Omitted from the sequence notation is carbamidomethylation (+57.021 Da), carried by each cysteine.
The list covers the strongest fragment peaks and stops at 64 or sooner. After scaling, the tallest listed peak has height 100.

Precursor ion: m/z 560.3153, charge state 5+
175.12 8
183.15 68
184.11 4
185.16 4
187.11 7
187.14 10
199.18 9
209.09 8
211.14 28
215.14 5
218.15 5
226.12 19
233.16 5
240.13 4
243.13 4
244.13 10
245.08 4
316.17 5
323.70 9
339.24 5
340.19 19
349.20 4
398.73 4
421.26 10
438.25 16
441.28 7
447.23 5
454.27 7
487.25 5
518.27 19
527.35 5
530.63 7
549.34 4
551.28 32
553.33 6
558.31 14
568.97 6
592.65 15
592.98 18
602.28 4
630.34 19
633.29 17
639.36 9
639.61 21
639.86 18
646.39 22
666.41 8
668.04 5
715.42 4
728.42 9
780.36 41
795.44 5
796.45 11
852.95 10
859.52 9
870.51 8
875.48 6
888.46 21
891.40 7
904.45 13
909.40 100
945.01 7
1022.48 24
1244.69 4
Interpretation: DKPLKDVIIADCGKIEVEKPFAIAK, 0.99
Mods: only the fixed ones | Formula: C127H213N31O37S | Calculated mass: 2796.5459 Da | Bond coverage: 12 of 24 | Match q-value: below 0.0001 | From protein: Peptidyl-prolyl cis-trans isomerase B (PPIB, P23284) | Location: 191-215 | Organism: Homo sapiens | Measured neutral mass: 2796.540 Da | Order not shown by the fragments: D1-K2, P3-L4, K5-D6, G13-K19, F21-I23, A24-K25
Fragment assignments: 218.15 (y2); 226.12 (b2-H2O); 244.13 (b2); 316.17 (int(PFA)); 323.70 (y6^2); 339.24 (int(KPL)); 340.19 (b6-H2O^2); 349.20 (b6^2); 398.73 (b7^2); 454.27 (b4); 530.63 (y14^3); 549.34 (y5); 553.33 (int(PLKDV)); 568.97 (y15^3); 592.65 (y16^3); 592.98 (y16^3 M+1); 630.34 (y17^3); 646.39 (y6); 666.41 (int(PLKDVI)); 668.04 (y18^3); 715.42 (y13^2); 795.44 (y14^2); 796.45 (b7); 852.95 (y15^2); 888.46 (y16^2); 945.01 (y17^2)

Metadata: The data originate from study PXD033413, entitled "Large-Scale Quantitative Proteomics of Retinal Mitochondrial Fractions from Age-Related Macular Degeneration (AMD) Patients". The sample was sourced from Homo sapiens. Protease used: trypsin. MS used: Orbitrap Fusion Lumos.